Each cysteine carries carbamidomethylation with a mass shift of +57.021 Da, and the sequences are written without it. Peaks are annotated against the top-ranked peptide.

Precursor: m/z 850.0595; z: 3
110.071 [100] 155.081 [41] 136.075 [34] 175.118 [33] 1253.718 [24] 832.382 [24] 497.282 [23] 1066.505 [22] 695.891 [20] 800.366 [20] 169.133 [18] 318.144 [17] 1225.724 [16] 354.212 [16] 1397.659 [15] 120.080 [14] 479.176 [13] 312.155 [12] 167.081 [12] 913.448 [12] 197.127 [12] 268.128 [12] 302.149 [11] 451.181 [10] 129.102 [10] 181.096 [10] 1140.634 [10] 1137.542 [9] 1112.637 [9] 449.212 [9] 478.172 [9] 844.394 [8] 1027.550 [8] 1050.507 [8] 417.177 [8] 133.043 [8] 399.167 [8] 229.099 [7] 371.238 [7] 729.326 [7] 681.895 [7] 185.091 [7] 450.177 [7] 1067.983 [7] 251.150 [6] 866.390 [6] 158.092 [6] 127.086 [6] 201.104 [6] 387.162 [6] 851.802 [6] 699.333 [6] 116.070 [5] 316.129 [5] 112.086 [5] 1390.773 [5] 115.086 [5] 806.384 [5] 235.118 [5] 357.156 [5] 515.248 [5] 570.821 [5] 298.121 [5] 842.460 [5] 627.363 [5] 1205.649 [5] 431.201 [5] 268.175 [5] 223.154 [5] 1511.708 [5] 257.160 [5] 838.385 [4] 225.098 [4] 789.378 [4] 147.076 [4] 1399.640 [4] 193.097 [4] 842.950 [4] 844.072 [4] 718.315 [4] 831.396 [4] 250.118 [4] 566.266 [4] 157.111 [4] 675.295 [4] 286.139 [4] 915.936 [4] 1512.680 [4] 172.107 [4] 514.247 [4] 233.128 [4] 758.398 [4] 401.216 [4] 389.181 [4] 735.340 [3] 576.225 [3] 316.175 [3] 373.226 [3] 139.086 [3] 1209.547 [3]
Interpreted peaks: 175.118 y1 | 566.266 y4 | 729.326 y5 | 800.366 y6 | 913.448 y7 | 1050.507 y8 | 1137.542 y9 | 1397.659 y11 | 699.333 y11 2+ | 1511.708 y12 | 866.390 y14 2+ | 915.936 y15 2+ | 1066.505 y18 2+ | 806.384 y21 3+ | 229.099 b2 | 316.129 b3 | 417.177 b4 | 718.315 b7 | 158.092 y1-NH3 | 298.121 b3-H2O | 399.167 b4-H2O | 201.104 a2 | 389.181 a4 | 844.072 p-H2O 3+ | 844.394 p-NH3 3+ | 268.128 int(PST-H2O) | 286.139 int(PST) | 302.149 int(PGF) | 401.216 int(PGFV) | 110.071 immonium H | 112.086 immonium R-NH3 | 120.080 immonium F | 136.075 immonium Y
Putative peptide: MPSTPGFVGYNPYSHLAYNNYR - near certain
Molecular formula: C117H162N30O33S | Theoretical neutral mass: 2547.1641 Da | Bonds covered: 15 of 21 | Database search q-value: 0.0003 | Neutral mass: 2547.157 Da | Cleavage: one end was not made by the enzyme | Order not shown by the fragments: P5-F7, G9-Y10, P12-Y13, N19-Y21

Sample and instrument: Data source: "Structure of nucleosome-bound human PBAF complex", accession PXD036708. Species sampled: Homo sapiens. Sample conditions: strain: Expi293F; material: purified recombinant PBAF complex bound to acetylated nucleosome; treatment: DSS cross-linking with ADP-BeF3. The protease here was trypsin. MS2 spectra: HCD, acquired on Q Exactive.